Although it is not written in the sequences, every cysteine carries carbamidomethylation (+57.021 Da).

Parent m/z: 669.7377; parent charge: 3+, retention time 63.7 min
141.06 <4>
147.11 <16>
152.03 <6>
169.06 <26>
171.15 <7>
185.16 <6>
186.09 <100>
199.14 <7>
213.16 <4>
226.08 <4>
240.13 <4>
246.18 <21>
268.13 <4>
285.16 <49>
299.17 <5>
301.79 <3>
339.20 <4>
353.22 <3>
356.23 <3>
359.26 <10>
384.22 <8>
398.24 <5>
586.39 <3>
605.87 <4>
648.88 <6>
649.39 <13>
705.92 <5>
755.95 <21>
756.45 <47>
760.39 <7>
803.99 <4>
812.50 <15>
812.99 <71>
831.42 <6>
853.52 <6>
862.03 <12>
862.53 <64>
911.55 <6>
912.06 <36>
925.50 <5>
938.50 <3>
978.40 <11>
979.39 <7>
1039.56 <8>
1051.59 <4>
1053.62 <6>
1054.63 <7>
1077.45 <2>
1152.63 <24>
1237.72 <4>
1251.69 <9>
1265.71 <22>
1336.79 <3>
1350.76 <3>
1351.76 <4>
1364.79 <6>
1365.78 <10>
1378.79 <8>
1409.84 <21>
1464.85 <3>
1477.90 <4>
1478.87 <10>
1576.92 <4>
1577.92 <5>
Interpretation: GQVVLTLSRPEQIGGIIVK
Probability: 0.99
Formula: C90H159N25O26 | Mass error: +1.2 ppm | Bond coverage: 11 of 18 | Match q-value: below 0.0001 | Source protein: Arrestin-like N-terminal domain-containing protein (SMACR_05511, A0A8S9A1U3) | Protein positions: 22-40 | Protein's organism: Sordaria macrospora | Neutral mass: 2006.191 Da | Stretches of unproven order: G1-Q2, S8-R9, P10-I13, G14-I16
Peak assignments:
141.06 <4> [n/a]
147.11 <16> [y(1)]
152.03 <6> [n/a]
169.06 <26> [b(2)-NH3]
171.15 <7> [int. VV-CO]
185.16 <6> [int. VL-CO]
186.09 <100> [b(2)]
199.14 <7> [int. VV]
213.16 <4> [int. VL]
226.08 <4> [n/a]
240.13 <4> [n/a]
246.18 <21> [y(2)]
268.13 <4> [b(3)-NH3]
285.16 <49> [b(3)]
299.17 <5> [int. QIG]
301.79 <3> [n/a]
339.20 <4> [n/a]
353.22 <3> [n/a]
356.23 <3> [a(4)]
359.26 <10> [y(3)]
384.22 <8> [b(4)]
398.24 <5> [n/a]
586.39 <3> [y(6)]
605.87 <4> [n/a]
648.88 <6> [y(12)++]
649.39 <13> [n/a]
705.92 <5> [n/a]
755.95 <21> [y(14)++]
756.45 <47> [n/a]
760.39 <7> [n/a]
803.99 <4> [n/a]
812.50 <15> [y(15)++]
812.99 <71> [n/a]
831.42 <6> [n/a]
853.52 <6> [y(16)-NH3++]
862.03 <12> [y(16)++]
862.53 <64> [n/a]
911.55 <6> [n/a]
912.06 <36> [n/a]
925.50 <5> [n/a]
938.50 <3> [n/a]
978.40 <11> [n/a]
979.39 <7> [n/a]
1039.56 <8> [n/a]
1051.59 <4> [n/a]
1053.62 <6> [y(10)]
1054.63 <7> [n/a]
1077.45 <2> [n/a]
1152.63 <24> [n/a]
1237.72 <4> [n/a]
1251.69 <9> [n/a]
1265.71 <22> [n/a]
1336.79 <3> [n/a]
1350.76 <3> [n/a]
1351.76 <4> [n/a]
1364.79 <6> [n/a]
1365.78 <10> [n/a]
1378.79 <8> [n/a]
1409.84 <21> [y(13)]
1464.85 <3> [n/a]
1477.90 <4> [n/a]
1478.87 <10> [n/a]
1576.92 <4> [n/a]
1577.92 <5> [n/a]

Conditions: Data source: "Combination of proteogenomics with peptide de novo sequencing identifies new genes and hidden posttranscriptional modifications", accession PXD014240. Organism: Sordaria macrospora. Experimental condition: strain: R19027 (wild type); genotype: wild type; genome: PRJNA391581; material: mycelium; time: 7 days; medium: BMM liquid medium; method: trypsin digestion, pH 8. Protein digestion was performed with trypsin.